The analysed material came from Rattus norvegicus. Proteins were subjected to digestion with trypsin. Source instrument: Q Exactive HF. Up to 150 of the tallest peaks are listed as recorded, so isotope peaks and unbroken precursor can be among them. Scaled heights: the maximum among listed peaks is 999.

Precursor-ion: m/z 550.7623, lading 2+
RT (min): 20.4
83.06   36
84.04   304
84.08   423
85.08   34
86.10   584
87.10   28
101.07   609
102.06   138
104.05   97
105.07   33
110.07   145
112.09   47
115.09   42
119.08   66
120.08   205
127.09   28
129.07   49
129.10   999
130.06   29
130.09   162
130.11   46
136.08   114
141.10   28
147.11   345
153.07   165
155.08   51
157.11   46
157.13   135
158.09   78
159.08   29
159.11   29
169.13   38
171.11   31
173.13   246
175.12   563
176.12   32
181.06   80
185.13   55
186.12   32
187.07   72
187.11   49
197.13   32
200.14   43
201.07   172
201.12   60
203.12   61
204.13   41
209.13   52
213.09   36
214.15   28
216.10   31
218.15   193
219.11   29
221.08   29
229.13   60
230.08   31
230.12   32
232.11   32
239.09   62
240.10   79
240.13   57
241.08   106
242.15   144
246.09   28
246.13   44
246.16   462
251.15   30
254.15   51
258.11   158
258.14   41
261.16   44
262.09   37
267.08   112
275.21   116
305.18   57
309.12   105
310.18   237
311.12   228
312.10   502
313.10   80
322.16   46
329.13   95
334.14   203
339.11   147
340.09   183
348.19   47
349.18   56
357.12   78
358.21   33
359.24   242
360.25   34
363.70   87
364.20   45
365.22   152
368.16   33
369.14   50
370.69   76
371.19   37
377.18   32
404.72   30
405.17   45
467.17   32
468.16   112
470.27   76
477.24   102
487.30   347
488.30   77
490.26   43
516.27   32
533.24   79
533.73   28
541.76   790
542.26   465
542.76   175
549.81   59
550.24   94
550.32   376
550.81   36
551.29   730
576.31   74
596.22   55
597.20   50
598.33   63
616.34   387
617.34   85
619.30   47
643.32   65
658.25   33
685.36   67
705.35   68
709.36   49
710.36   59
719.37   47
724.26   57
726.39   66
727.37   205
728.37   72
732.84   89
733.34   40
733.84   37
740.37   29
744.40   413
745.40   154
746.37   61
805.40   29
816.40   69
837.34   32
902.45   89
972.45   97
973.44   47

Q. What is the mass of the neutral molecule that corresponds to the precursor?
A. 1099.510 Da = 2 × (m/z − 1.00728).

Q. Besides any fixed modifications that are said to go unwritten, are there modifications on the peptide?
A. Yes, the following: N-ethylmaleimide on C2.

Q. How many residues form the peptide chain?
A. 8 residues in total.

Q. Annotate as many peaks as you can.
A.
| m/z | ion |
|---|---|
| 175.12 | y1 |
| 246.16 | y2 |
| 359.24 | y3 |
| 487.30 | y4 |
| 616.34 | y5 |
| 744.40 | y6 |
| 972.45 | y7 |
| 357.12 | b2 |
| 157.11 | y1-H2O |
| 158.09 | y1-NH3 |
| 229.13 | y2-NH3 |
| 470.27 | y4-NH3 |
| 598.33 | y5-H2O |
| 726.39 | y6-H2O |
| 727.37 | y6-NH3 |
| 363.70 | y6-H2O 2+ |
| 339.11 | b2-H2O |
| 340.09 | b2-NH3 |
| 467.17 | b3-H2O |
| 468.16 | b3-NH3 |
| 596.22 | b4-H2O |
| 597.20 | b4-NH3 |
| 724.26 | b5-H2O |
| 101.07 | a1 |
| 329.13 | a2 |
| 541.76 | prec-H2O 2+ |
| 157.13 | int IA-CO |
| 185.13 | int IA |
| 214.15 | int QI-CO |
| 240.10 | int QE-H2O |
| 242.15 | int QI |
| 258.11 | int QE |
| 371.19 | int EQI |
| 84.04 | imm(E-H2O) |
| 86.10 | imm(L/I) |
| 102.06 | imm(E) |
| 112.09 | imm(R-NH3) |
| 87.10 | imm(L/I) iso1 |
| 176.12 | y1 iso1 |
| 360.25 | y3 iso1 |
| 364.20 | y6-H2O 2+ iso1 |
| 488.30 | y4 iso1 |
| 542.26 | prec-H2O 2+ iso1 |
| 542.76 | prec-H2O 2+ iso2 |
| 617.34 | y5 iso1 |
| 728.37 | y6-NH3 iso1 |
| 745.40 | y6 iso1 |

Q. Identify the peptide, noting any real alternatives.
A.
#1 QC(+125.05)QEQIAR (99%)

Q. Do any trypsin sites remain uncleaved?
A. No missed cleavages.

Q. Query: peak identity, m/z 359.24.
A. m/z 359.24 is due to y3, that is, the last 3 residues (IAR), charge 1+.

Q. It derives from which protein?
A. Mitochondrial potassium channel ATP-binding subunit (Abcb8, Q5RKI8), residues 304 to 311.

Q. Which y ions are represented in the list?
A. y1, y2, y3, y4, y5, y6 and y7.